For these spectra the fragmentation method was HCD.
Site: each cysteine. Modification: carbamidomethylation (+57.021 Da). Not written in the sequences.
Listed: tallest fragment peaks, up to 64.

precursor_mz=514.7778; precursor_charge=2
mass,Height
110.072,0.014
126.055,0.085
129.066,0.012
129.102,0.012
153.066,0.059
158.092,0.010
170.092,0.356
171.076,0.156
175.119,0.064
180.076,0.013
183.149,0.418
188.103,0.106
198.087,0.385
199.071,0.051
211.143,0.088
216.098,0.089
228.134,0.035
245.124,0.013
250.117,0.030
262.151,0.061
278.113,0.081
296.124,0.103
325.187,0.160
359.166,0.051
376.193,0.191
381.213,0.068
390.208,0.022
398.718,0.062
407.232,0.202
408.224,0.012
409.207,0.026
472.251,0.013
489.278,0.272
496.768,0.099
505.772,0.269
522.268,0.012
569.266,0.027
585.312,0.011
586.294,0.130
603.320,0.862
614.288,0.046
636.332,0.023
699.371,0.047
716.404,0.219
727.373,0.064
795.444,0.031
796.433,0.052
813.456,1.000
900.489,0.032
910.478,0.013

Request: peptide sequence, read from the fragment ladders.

Precursor m/z 514.7778, charge 2+, neutral mass 1027.541 Da.

Reading the y ions from the C-terminus, with water plus a proton (19.018) as the start:
y1 175.119: +156.101 = R
y2 262.151: +87.032 = S
y3 376.193: +114.042 = N
y4 489.278: +113.085 = L/I
y5 603.320: +114.042 = N
y6 716.404: +113.084 = L/I
y7 813.456: +97.052 = P
y8 900.489: +87.033 = S
The gap from the last y ion to the whole peptide (MH+) is 128.06, which corresponds to Q

This spectrum was matched to QSPINLNSR, which has a computed mass of 1027.541 Da. Note that the steps do not separate L from I.

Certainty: 0.99
Fragment annotation:
ion	m/z
y7	813.456
y5	603.320
PI-CO internal	183.149
b2-H2O	198.087
y4	489.278
parent-H2O^2	505.772
y6	716.404
y7^2	407.232
y3	376.193
PIN internal	325.187
y5-NH3	586.294
a2	188.103
b3-NH3	296.124
b2	216.098
PI internal	211.143
y1	175.119
y7-NH3^2	398.718
y2	262.151
y7-NH3	796.433
y3-NH3	359.166
b2-NH3	199.071
y6-NH3	699.371
IN internal	228.134
y8	900.489
y7-H2O	795.444
b4-NH3	409.207
b6-NH3	636.332
y4-NH3	472.251
y2-NH3	245.124
b4-H2O	408.224
b5-H2O	522.268
y5-H2O	585.312
y1-NH3	158.092